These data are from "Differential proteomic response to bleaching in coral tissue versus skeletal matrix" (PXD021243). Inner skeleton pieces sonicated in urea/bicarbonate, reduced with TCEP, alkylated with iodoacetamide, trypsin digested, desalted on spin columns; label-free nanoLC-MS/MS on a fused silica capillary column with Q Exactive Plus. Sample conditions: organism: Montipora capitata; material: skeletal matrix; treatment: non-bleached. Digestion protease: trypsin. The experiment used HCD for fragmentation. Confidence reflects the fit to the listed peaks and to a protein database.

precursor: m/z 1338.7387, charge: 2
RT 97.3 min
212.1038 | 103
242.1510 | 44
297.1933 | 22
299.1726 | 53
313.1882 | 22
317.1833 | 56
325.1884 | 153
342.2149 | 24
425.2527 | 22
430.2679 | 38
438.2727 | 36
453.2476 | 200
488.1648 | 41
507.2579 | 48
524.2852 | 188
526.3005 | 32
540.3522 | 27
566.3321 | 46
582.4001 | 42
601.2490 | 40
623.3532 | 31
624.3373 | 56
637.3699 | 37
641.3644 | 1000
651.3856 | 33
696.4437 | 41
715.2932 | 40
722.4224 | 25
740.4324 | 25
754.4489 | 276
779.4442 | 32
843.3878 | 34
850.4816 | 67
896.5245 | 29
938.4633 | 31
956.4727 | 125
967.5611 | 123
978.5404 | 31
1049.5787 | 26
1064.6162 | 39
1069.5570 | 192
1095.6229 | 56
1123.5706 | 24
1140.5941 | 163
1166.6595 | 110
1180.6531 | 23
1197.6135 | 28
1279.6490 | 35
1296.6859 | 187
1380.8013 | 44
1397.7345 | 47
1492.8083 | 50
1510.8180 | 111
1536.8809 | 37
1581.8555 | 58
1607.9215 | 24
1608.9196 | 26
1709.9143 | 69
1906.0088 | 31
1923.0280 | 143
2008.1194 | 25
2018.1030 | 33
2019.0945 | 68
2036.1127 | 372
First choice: NDEELNKLLAGVTIAQGGVLPNIQAV
Probability correct: 99%
PTMs: none; Calculated mass: 2675.4494 Da; Explained intensity: 87%; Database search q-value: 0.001; Cleavage: one end was not made by the enzyme; Order not shown by the fragments: N1-E4, G17-V19, P21-N22, Q24-V26
Fragment assignments:
- 212.1038: internal PN
- 242.1510: internal IQ
- 299.1726: y_3-H2O
- 313.1882: internal IAQ
- 317.1833: y_3
- 325.1884: internal LPN
- 430.2679: y_4
- 438.2727: internal LPNI
- 453.2476: internal PNIQ
- 488.1648: b_4
- 524.2852: internal PNIQA
- 601.2490: b_5
- 624.3373: y_6-NH3
- 641.3644: y_6
- 715.2932: b_6
- 754.4489: y_7
- 843.3878: b_7
- 938.4633: b_8-H2O
- 956.4727: b_8
- 967.5611: y_10
- 1069.5570: b_9
- 1095.6229: y_11
- 1123.5706: b_10-NH3
- 1140.5941: b_10
- 1166.6595: y_12
- 1180.6531: b_23²⁺
- 1197.6135: b_11
- 1279.6490: b_12-NH3
- 1296.6859: b_12
- 1380.8013: y_14
- 1397.7345: b_13
- 1492.8083: b_14-H2O
- 1510.8180: b_14
- 1536.8809: y_16
- 1581.8555: b_15
- 1607.9215: y_17
- 1608.9196: y_17+i
- 1709.9143: b_16
- 1906.0088: b_19-NH3
- 1923.0280: b_19
- 2008.1194: a_20
- 2018.1030: b_20-H2O
- 2019.0945: b_20-NH3
- 2036.1127: b_20